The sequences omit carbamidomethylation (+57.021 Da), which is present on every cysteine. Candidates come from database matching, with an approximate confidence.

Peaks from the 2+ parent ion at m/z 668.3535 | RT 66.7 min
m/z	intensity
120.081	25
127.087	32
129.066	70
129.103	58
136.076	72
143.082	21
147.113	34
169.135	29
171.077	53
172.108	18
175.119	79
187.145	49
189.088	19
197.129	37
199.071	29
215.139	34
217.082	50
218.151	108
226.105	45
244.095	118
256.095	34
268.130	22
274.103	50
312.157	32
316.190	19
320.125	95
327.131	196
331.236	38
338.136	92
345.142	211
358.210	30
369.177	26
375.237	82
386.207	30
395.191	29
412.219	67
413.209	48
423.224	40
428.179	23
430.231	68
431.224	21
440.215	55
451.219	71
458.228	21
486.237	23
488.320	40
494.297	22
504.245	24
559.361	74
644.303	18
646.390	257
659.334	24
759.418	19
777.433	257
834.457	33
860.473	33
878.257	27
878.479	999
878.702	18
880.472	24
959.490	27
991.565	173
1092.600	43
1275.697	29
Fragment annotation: y1 +R (175.119), y3 +SI (375.237), y4 +I (488.320), y5 +A (559.361), y6 +S (646.390), y7 +M (777.433), y8 +T (878.479), y9 +I (991.565), y10 +T (1092.600), b2 +AG (129.066), b3 +D (244.095), b4 +T (345.142), b5 +I (458.228), y3-NH3 (358.210), y7-H2O (759.418), y8-H2O (860.473), y8-NH3 2+ (431.224), b4-H2O (327.131), b5-H2O (440.215), a5 (430.231), TI-CO internal (187.145), DT-CO internal (189.088), TI-H2O internal (197.129), DT-H2O internal (199.071), TI internal (215.139), DT internal (217.082), GDT-H2O internal (256.095), GDT internal (274.103), TIT internal (316.190)
Call: AGDTITMSAISIR
Confidence: secure
Mods: none
Molecular formula: C55H98N16O20S
Bond coverage: 10 of 12
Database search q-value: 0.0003
Species: Pogona vitticeps
Residues whose order the peaks leave open: A1-G2, S11-I12

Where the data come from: The study's record names Anolis carolinensis and Pogona vitticeps. Digested with trypsin. The peptide ions were fragmented by HCD; the mass spectrometer was Orbitrap Exploris 480.